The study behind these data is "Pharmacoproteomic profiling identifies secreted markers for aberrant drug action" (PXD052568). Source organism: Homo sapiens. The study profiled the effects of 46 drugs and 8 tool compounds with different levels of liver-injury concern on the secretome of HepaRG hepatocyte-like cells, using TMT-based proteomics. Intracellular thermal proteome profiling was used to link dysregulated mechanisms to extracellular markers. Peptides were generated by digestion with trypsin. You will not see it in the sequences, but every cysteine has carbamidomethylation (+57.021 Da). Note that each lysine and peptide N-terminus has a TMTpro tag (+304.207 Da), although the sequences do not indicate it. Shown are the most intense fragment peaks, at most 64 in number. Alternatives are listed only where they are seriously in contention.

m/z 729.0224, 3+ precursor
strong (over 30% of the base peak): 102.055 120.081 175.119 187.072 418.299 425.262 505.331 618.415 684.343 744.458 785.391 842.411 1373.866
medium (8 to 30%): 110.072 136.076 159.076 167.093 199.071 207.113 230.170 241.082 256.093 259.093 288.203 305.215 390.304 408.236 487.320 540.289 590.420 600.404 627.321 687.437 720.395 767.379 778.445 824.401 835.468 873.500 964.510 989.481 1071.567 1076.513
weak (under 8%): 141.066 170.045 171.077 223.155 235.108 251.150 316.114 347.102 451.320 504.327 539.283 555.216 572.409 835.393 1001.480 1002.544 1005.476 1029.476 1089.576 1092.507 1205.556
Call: no reliable match